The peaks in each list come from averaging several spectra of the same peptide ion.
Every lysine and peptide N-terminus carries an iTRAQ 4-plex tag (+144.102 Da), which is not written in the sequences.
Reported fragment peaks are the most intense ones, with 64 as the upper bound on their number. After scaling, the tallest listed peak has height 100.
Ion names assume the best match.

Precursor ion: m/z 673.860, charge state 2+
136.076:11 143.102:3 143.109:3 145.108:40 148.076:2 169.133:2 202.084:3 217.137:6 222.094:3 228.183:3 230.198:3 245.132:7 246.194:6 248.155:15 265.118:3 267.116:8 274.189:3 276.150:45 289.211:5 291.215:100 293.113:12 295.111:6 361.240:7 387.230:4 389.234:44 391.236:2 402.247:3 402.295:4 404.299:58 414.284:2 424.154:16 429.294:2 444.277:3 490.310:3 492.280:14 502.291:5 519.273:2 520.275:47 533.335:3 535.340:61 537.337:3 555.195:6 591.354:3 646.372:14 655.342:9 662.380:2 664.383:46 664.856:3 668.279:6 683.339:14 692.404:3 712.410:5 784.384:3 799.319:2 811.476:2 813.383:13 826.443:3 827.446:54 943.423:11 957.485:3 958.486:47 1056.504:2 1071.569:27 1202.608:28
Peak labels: Imm-Y at 136.076, intact tag at 145.108, internal IM-CO at 217.137, internal IM at 245.132, a1 at 248.155, internal YE-CO at 265.118, internal MY-CO at 267.116, y1-NH3 at 274.189, b1 at 276.150, y1 at 291.215, internal YE at 293.113, internal MY at 295.111, a2 at 361.240, b2 at 389.234, y2 at 404.299, internal MYE at 424.154, a3 at 492.280, b3 at 520.275, y3 at 535.340, internal MYEM at 555.195, y4-H2O at 646.372, a4 at 655.342, y4 at 664.383, precursor-H2O++ at 664.856, b4 at 683.339, y5 at 827.446, b6 at 943.423, y6 at 958.486, b7 at 1056.504, y7 at 1071.569
Peptide call: MIMYEMIK [almost certain]
Modified residues: only the fixed ones
Explained intensity: 84%
Residues the ladder does not order: none

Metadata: Sample from Plasmodium falciparum. Fragmentation technique: HCD.